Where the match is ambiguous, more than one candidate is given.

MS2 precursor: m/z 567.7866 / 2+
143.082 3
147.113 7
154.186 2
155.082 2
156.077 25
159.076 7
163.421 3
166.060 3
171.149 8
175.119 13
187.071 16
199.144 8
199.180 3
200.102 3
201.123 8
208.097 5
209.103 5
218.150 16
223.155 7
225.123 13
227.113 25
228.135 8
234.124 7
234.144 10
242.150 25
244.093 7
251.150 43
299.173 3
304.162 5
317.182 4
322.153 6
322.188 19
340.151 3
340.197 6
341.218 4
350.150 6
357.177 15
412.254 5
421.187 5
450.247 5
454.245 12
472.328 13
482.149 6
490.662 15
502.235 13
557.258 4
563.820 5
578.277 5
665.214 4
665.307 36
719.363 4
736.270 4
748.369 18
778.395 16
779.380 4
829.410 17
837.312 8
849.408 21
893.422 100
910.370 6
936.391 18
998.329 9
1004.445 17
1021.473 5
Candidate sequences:
- LQDISSQESK (very strong)
Modified residues: none
Chemical formula: C46H79N13O20
Monoisotopic mass: 1133.5564 Da
Precursor error: +2.0 ppm
Explained intensity: 36%
Bond coverage: 7 of 9
From protein: Unconventional myosin-XVIIIa (MYO18A, Q92614)
Residues: 1523-1532
Taxon: Homo sapiens
Neutral mass: 1133.559 Da
Termini: one end was not made by the enzyme
Stretches of unproven order: S6-E8
Peak annotations: 147.11 = y1 +K, 234.14 = y2 +S, 578.28 = y5 +SQE, 665.31 = y6 +S, 778.40 = y7 +I, 893.42 = y8 +D, 1021.47 = y9 +Q, 242.15 = b2 +LQ, 357.18 = b3 +D, 1004.45 = y9-17, 502.24 = y9-18^2, 225.12 = b2-17, 340.15 = b3-17

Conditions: This one is from Homo sapiens. Sample details: strain: LS174T; material: colon epithelial cell line. The protease used was trypsin. Measurements were performed with Q Exactive as the instrument. Fragments with a clear isotope pattern were recalculated as singly charged ions.